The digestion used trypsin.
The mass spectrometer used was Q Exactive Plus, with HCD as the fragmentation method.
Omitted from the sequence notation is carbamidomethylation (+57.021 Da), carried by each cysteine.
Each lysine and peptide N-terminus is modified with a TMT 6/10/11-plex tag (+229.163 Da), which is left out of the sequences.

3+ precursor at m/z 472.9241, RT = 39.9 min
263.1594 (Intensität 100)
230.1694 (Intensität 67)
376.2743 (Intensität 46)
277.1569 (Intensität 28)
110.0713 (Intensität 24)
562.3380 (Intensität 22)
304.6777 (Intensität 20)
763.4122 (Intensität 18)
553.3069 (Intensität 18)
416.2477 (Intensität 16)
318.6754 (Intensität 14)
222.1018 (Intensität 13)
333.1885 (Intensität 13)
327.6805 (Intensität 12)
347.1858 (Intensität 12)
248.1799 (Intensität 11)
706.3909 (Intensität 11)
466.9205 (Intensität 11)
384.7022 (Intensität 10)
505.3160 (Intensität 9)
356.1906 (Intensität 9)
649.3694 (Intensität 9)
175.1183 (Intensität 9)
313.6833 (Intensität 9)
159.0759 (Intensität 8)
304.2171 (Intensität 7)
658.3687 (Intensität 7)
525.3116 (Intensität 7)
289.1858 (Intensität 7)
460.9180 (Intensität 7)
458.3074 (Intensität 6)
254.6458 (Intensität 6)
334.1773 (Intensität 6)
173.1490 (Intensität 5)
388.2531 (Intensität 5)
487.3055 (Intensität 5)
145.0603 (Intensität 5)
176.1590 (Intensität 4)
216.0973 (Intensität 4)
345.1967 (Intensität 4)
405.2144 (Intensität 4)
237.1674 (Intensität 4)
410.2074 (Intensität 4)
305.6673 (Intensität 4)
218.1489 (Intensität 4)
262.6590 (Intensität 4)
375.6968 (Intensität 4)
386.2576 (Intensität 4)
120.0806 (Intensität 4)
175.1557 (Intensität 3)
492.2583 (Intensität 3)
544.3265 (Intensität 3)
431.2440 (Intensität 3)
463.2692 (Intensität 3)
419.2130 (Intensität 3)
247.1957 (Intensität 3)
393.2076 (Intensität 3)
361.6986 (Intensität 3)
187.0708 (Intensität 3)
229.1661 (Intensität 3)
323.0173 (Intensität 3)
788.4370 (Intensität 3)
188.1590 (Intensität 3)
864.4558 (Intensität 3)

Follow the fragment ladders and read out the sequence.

Precursor record: m/z 472.9241 | charge 3+ | neutral mass 1415.750 Da.

y ions read from the C-terminal end; the starting point is water plus a proton (19.018):
y1 376.2743: +357.2565 = K(+229.16)
y2 505.3160: +129.0417 = E
y3 562.3380: +57.0220 = G
y4 649.3694: +87.0314 = S
y5 706.3909: +57.0215 = G
y6 763.4122: +57.0213 = G
y7 864.4558: +101.0436 = T
The gap from the last y ion to the whole peptide (MH+) is 552.30, which corresponds to a gap that fits H + W, after taking off the terminal +229.16 (order open)

b ions: N-terminus first, starting mass one proton (1.007):
b1 416.2477: +415.2404 = W with the terminal +229.16
b2 553.3069: +137.0592 = H

Match = WHTGGSGEK, mass (calc.) = 1415.756 Da.

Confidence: very high, 99%
Fragment matches: imm H = 110.0713 | internal GS = 145.0603 | internal TG = 159.0759 | internal GE = 187.0708 | internal TGG = 216.0973 | tag ion = 230.1694 | b2++ = 277.1569 | b3-H2O++ = 318.6754 | b3++ = 327.6805 | b4-H2O++ = 347.1858 | b4++ = 356.1906 | b5-H2O++ = 375.6968 | y1 = 376.2743 | b5++ = 384.7022 | a1 = 388.2531 | b1 = 416.2477 | b6-H2O++ = 419.2130 | p-H2O+++ = 466.9205 | y2-H2O = 487.3055 | y8-H2O++ = 492.2583 | y2 = 505.3160 | a2 = 525.3116 | y3-H2O = 544.3265 | b2 = 553.3069 | y3 = 562.3380 | y4 = 649.3694 | y5 = 706.3909 | y6 = 763.4122 | y7 = 864.4558